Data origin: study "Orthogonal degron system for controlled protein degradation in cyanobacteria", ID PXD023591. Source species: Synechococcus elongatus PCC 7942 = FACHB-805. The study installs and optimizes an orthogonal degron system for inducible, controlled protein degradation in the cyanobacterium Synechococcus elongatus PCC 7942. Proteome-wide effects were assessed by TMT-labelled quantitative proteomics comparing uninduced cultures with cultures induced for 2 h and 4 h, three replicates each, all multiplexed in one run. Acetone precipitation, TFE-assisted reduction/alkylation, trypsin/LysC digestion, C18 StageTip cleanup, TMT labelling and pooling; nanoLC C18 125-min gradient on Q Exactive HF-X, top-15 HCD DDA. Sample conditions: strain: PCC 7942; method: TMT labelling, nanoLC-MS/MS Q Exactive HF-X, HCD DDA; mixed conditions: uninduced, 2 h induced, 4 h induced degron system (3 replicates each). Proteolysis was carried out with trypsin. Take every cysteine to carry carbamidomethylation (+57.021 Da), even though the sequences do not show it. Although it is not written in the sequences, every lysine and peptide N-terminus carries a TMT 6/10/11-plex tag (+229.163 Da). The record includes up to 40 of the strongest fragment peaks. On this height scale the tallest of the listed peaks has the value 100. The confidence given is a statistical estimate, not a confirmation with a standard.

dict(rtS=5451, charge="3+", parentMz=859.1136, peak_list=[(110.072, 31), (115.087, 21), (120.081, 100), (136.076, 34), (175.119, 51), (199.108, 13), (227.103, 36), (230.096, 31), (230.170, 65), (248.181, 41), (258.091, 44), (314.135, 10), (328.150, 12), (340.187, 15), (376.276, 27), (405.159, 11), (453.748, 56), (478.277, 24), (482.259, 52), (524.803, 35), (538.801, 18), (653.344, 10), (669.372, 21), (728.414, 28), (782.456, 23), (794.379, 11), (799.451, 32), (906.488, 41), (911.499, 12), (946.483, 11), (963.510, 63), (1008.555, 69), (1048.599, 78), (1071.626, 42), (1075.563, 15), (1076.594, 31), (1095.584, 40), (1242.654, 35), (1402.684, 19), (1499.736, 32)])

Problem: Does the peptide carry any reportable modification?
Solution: No.

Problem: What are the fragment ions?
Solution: y1 +R = 175.119, y5 = 669.372, y6 +I = 782.456, y7 +E = 911.499, y8 +P = 1008.555, y9 +S = 1095.584, y10 +F = 1242.654, y11 +C = 1402.684, y12 +P = 1499.736, b5 = 906.488, b5^2+ = 453.748, b6 +G = 963.510, b6^2+ = 482.259, b7 +I = 1076.594, b7^2+ = 538.801, b6-NH3 = 946.483, a7 = 1048.599, internal PE-CO = 199.108, internal PE = 227.103, internal PC-CO = 230.096, internal PC = 258.091, internal SPE = 314.135, internal PEI = 340.187, internal PCF = 405.159, F immonium = 120.081, Y immonium = 136.076, cleaved tag = 230.170

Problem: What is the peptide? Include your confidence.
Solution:
#1 RLEYDGIPCFSPEIFAYLR | 0.99
Looks chimeric with: AQLGEAFEFDTETLNSDGVFR (3+, m/z 859.09): y4 = 478.277, b5 = 728.414, y7 = 794.379, b6 = 799.451, b8 = 1075.563